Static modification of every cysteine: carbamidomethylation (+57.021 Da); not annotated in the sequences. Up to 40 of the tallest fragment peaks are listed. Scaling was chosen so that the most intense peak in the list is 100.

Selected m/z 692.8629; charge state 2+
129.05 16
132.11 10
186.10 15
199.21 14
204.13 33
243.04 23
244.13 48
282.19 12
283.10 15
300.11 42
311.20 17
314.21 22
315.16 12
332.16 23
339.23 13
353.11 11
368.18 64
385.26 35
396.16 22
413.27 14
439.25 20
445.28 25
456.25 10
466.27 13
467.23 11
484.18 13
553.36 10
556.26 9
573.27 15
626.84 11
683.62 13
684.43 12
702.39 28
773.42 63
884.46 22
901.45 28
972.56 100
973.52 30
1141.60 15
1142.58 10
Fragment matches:
y1-H2O	129.05
y2-H2O	186.10
y2	204.13
b3	243.04
b4-H2O	282.19
b4-NH3	283.10
b4	300.11
y3-H2O	314.21
y3	332.16
a5	385.26
b5-NH3	396.16
b5	413.27
y4	445.28
a6	456.25
b6-H2O	466.27
b6	484.18
y5-NH3	556.26
y5	573.27
y12-H2O 2+	626.84
y6	702.39
y7	773.42
y8-NH3	884.46
y8	901.45
y9	972.56
y9 isotope	973.52
y11	1142.58
Peptide call: GGQGIAQAEQLQGK [near certain, 99%]
Modified residues: none; Formula: C57H97N19O21; Monoisotopic mass: 1383.7106 Da; Precursor error: +0.4 ppm; Matched intensity: 71%; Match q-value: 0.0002; Neutral mass: 1383.711 Da; Order taken from the database: G1-Q3, G13-K14

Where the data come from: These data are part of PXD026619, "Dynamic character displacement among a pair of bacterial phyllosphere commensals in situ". Species listed for the study: Rhizobium sp. Leaf68 and Sphingomonas sp. Leaf257. Proteins were cut into peptides with trypsin. These are HCD spectra acquired on Orbitrap Fusion. The fragment scans are low resolution (about ±0.5 m/z).